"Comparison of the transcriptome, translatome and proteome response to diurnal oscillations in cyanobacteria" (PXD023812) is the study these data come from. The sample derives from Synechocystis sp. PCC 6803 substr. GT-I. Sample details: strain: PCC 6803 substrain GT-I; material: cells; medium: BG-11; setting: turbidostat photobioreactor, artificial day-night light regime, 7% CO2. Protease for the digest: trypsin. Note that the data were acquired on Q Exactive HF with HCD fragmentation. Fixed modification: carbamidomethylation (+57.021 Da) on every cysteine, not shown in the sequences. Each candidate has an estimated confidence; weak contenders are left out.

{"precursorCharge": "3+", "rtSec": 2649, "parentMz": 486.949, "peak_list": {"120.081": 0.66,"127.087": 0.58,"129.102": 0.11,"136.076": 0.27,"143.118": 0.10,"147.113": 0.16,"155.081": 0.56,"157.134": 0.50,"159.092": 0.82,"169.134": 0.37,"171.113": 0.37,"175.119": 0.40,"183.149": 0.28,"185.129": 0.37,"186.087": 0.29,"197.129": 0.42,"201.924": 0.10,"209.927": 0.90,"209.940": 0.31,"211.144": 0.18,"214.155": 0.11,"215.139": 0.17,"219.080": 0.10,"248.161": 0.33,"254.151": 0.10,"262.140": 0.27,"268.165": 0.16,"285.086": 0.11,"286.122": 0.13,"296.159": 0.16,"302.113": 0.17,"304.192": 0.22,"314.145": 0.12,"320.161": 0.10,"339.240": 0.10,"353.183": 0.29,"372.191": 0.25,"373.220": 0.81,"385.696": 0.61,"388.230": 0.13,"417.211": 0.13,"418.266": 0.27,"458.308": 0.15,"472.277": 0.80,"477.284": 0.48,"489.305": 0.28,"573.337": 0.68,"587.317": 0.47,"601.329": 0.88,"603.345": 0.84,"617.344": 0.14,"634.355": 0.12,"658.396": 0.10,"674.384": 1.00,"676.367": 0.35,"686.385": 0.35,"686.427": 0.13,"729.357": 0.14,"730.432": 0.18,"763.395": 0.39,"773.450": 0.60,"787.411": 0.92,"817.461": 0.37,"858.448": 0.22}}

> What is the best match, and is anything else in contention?
LGPVYGVVANAGITK [99%]

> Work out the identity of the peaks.
147.113 y1
248.161 y2
418.266 y4
489.305 y5
603.345 y6
674.384 y7
773.450 y8
171.113 b2
268.165 b3
587.317 b6
686.385 b7
129.102 y1-18
472.277 y5-17
143.118 a2
658.396 a7
254.151 internal GPV
314.145 internal ANAG
320.161 internal VYG
417.211 internal GPVY
136.076 imm Y
Probably co-isolated: LAWDIPTR [z=2] - y1 175.119, b2 185.129, y3 373.220, y5 601.329, y6 787.411, y7 858.448